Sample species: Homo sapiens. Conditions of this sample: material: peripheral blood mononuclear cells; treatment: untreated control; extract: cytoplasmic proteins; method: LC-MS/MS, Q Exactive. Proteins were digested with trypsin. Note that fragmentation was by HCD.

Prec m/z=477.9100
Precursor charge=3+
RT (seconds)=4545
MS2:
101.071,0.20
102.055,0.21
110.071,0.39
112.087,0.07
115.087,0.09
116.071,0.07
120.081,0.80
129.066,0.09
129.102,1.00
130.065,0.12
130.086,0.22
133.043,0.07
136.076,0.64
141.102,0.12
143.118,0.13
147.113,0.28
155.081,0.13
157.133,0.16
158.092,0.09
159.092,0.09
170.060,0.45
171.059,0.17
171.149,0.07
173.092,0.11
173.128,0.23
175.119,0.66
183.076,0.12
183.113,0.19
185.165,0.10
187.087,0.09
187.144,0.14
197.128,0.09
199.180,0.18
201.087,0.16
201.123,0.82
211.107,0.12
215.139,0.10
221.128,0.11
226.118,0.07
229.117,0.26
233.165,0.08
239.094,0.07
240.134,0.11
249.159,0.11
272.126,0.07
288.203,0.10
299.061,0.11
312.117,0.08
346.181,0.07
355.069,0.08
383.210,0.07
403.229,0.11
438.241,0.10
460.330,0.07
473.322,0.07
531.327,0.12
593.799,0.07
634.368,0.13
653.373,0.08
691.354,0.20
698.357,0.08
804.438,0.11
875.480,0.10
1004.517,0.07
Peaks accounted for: 201.123 (a_2), 175.119 (y_1), 229.117 (b_2), 102.055 (E immonium), 691.354 (y_5), 101.071 (Q immonium), 531.327 (y_4), 211.107 (b_2-H2O), 804.438 (y_6), 403.229 (y_3), 438.241 (y_7++), 875.480 (y_7), 158.092 (y_1-NH3), 112.087 (R-NH3 immonium), 133.043 (C(cam) immonium), 593.799 (y_10-NH3++), 1004.517 (y_8), 346.181 (y_5++)
Proposed sequence: DLQAEALC(+57.02)KLDR (strong, 90%)
Elemental formula: C59H102N18O21S
Mass error: -7.4 ppm
Intensity explained: 30%
Backbone bonds with an ion: 8 of 11
Taxon: Homo sapiens
Order not shown by the fragments: D1-L2, Q3-A4, L10-D11